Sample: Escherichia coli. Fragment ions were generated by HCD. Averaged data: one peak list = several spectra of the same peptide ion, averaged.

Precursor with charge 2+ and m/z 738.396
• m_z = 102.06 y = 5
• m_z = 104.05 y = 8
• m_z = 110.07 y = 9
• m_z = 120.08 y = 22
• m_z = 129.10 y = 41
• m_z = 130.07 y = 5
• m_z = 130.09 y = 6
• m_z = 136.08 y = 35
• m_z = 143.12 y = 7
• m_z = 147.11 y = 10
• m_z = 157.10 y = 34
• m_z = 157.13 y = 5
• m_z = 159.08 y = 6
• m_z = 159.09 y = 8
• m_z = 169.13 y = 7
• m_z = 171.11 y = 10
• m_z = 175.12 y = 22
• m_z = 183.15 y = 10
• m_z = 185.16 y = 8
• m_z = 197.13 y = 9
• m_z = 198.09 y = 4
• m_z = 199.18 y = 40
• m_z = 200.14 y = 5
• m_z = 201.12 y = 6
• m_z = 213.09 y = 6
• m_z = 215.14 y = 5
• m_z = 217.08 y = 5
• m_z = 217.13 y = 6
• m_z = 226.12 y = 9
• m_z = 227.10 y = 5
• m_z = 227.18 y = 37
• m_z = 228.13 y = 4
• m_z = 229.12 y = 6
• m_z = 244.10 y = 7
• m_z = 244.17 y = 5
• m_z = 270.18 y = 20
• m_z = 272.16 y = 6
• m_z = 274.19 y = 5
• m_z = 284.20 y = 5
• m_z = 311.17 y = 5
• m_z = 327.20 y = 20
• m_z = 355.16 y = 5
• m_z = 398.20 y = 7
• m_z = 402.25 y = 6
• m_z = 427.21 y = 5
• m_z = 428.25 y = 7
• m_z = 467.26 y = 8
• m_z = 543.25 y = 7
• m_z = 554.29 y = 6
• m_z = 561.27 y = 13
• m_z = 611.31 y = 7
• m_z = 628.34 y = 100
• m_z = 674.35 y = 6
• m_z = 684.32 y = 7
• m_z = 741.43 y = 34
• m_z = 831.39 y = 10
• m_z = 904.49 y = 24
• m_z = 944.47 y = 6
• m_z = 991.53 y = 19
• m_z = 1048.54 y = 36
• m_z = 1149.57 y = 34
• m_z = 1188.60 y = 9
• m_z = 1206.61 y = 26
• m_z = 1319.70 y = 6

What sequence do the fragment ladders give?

Precursor record: m/z 738.396 | charge 2+ | neutral mass 1474.777 Da.

Start at 19.018 (water plus a proton) and follow the y series from the C-terminus:
y1 175.12: +156.10 = R
y2 274.19: +99.07 = V
y3 402.25: +128.06 = Q
y5 628.34: +226.09 = a gap (could be E + P, in either order)
y6 741.43: +113.09 = L/I
y7 904.49: +163.06 = Y
y8 991.53: +87.04 = S
y9 1048.54: +57.01 = G
y11 1206.61: +158.07 = a gap (could be A + S, or G + T, in either order)
y12 1319.70: +113.09 = L/I
Delta (MH+ - last y): 156.08 = a gap (could be R, or G + V, in either order)

With a proton (1.007) as the starting point, the b ladder from the N-terminus reads:
b ion 157.10: +156.09 = a gap (could be R, or G + V, in either order)
b ion 270.18: +113.08 = L/I
b ion 327.20: +57.02 = G
b ion 428.25: +101.05 = T

Combined: <156.09>LGTGSYL<226.09>QVR. These steps give only the mass of each gap. Any L could be I.

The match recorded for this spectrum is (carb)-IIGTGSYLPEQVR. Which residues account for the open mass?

The gap of 156.09 is (carb)-I, calculated 156.090.
The gap of 226.09 is PE, calculated 226.095.
Peptide mass: 1474.778 Da (calculated).

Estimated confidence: high
Peak identities:
ion	m/z
E immonium	102.06
a1	129.10
Y immonium	136.08
int(IG-CO)	143.12
b1	157.10
int(GT)	159.08
int(IG)	171.11
y1	175.12
int(QV-CO)	200.14
int(PE)	227.10
int(QV)	228.13
b2	270.18
int(IGT)	272.16
y2	274.19
b3	327.20
int(PEQ)	355.16
y3	402.25
b4	428.25
b5-H2O	467.26
b6-H2O	554.29
y5-NH3	611.31
y5	628.34
y6	741.43
y7	904.49
y8	991.53
y9	1048.54
y11-H2O	1188.60
y11	1206.61
y12	1319.70